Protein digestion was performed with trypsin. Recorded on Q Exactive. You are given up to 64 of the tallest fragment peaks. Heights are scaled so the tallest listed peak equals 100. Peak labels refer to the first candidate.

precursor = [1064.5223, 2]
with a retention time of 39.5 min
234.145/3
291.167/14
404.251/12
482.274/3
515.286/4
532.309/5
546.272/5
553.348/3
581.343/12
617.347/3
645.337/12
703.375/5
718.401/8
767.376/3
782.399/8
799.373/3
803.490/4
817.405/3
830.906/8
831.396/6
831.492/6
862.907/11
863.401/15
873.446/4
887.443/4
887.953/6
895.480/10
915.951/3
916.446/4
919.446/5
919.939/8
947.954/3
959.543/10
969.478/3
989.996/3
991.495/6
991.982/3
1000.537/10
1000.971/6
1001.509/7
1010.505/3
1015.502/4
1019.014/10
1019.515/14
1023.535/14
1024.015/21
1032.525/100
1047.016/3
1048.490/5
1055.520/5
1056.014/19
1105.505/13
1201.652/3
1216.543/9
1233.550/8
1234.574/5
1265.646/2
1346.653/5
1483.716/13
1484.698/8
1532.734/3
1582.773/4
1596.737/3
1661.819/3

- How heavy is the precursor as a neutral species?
  2127.030 Da = 2 × (m/z − 1.00728).

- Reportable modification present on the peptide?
  Yes, the peptide carries oxidation on M1 and carbamidomethylation on C12.

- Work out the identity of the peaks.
  234.145 y2, 291.167 y3, 404.251 y4, 532.309 y5, 703.375 y7, 863.401 y8, 1048.490 y10, 1105.505 y11, 1233.550 y12, 1582.773 y15, 546.272 b4, 895.480 b7, 1023.535 b8, 1265.646 b11, 1596.737 b14, 862.907 b15^2, 919.446 b16^2, 947.954 b17^2, 515.286 y5-17, 1216.543 y12-17, 482.274 b4-64, 959.543 b8-64, 1201.652 b11-64, 1532.734 b14-64, 1032.525 parent-64^2, 1055.520 parent-18^2, 1056.014 parent-17^2

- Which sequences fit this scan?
  M[+15.9949]REILHVQGGQC[+57.0215]GNQIGSK
Estimated confidence: 99%

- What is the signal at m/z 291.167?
  m/z 291.167 corresponds to y3, i.e. the last 3 residues (GSK), charge 1+.

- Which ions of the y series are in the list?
  y2, y3, y4, y5, y7, y8, y10, y11, y12 and y15.

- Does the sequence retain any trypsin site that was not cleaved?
  Yes, 1: after R2.

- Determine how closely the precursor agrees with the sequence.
  Theoretical m/z 1064.5229; mass error -0.6 ppm.